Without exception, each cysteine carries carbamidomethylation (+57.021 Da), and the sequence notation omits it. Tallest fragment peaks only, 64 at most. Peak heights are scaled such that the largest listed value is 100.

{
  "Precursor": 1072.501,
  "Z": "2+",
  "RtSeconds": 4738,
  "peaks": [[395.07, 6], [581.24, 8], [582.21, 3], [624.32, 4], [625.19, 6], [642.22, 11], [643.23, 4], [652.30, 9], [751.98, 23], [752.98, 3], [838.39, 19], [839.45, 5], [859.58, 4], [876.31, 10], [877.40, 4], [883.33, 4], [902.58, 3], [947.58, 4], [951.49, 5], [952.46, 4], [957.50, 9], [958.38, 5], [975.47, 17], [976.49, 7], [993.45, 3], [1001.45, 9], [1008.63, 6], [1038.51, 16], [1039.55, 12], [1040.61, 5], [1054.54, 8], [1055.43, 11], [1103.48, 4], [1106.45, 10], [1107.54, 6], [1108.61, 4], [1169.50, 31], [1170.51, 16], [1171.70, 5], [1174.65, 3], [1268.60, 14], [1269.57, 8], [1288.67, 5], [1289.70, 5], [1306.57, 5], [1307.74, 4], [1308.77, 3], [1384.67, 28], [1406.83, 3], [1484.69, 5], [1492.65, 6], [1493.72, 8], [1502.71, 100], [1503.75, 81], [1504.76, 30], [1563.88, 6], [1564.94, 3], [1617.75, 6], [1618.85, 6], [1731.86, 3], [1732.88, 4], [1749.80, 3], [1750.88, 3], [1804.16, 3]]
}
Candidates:
1. AAAQANDPHVMSLWAGEGYR [confident, 99%]
Modifications: none
Formula: C93H138N28O29S
Calculated monoisotopic mass: 2142.9905 Da
Explained intensity: 74%
Bonds covered: 11 of 19
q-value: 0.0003
Order not fixed by the main ion series: A3-N6, P8-H9, G16-E17, G18-R20
Marked peaks: 581.24 y5, 582.21 y5+i, 624.32 b7-H2O, 625.19 b7-NH3, 642.22 b7, 643.23 b7+i, 652.30 y6, 751.98 y13²⁺, 838.39 y7, 839.45 y7+i, 876.31 b9, 877.40 b9+i, 951.49 y8, 952.46 y8+i, 975.47 b10, 976.49 b10+i, 1001.45 y18²⁺, 1038.51 y9, 1039.55 y9+i, 1106.45 b11, 1107.54 b11+i, 1169.50 y10, 1170.51 y10+i, 1268.60 y11, 1269.57 y11+i, 1288.67 b13-H2O, 1289.70 b13-NH3, 1306.57 b13, 1307.74 b13+i, 1484.69 y13-H2O, 1492.65 b14, 1502.71 y13, 1503.75 y13+i, 1617.75 y14, 1618.85 y14+i, 1732.88 b17-NH3, 1749.80 b17, 1750.88 b17+i

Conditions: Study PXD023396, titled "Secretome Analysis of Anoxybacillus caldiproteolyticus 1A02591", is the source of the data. The sample under study is from Thermaerobacillus caldiproteolyticus. Secreted proteases of a thermophilic deep-sea hydrothermal vent bacterium were surveyed to understand its role in organic nitrogen degradation. The strain was grown in casein medium and the culture supernatant proteome was analysed in a single run. Experimental condition: strain: 1A02591; material: culture supernatant (secretome); medium: casein medium (0.3% casein, 0.2% yeast extract, artificial seawater, pH 7.5); time: 12 h growth at 55°C; extract: TCA/acetone precipitated proteins, trypsin digest; genome: JAEILW000000000. Protease: trypsin. Fragmentation was carried out by CID, with LTQ Orbitrap Elite as the instrument. The fragment scans are low resolution (about ±0.5 m/z).